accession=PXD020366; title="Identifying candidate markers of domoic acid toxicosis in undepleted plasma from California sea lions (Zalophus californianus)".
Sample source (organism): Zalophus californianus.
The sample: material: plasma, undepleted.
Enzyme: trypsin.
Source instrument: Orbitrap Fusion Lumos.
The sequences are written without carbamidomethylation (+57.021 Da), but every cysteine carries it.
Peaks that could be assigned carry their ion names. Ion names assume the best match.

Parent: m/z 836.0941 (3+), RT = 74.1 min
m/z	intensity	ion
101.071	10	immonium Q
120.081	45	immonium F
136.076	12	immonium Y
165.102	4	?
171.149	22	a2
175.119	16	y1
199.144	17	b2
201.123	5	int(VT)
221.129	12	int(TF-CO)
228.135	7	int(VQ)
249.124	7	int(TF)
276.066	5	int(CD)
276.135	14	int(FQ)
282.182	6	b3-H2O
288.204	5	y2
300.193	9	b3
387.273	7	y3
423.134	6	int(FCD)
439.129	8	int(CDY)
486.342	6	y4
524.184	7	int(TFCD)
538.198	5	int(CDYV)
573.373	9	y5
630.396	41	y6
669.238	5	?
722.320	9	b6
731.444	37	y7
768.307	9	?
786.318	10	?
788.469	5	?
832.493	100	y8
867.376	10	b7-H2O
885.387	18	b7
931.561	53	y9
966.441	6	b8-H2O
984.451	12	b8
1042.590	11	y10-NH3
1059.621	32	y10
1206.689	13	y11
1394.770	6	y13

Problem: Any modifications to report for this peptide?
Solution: No modifications to list.

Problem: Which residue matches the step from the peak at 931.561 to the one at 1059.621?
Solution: A difference of 128.060 is observed; it matches glutamine (Q), residue mass 128.059.

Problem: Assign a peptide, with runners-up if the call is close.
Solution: VVTFCDYVQSTFQVTTGSVVLR
Conf.: secure

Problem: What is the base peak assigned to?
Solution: m/z 832.493 corresponds to y8, i.e. the last 8 residues (TTGSVVLR), charge 1+.

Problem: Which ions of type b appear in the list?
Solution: b2, b3, b6, b7 and b8.

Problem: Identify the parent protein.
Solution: Complement C1q subcomponent subunit B (C1QB, A0A6J2C1N2), residues 190 to 211.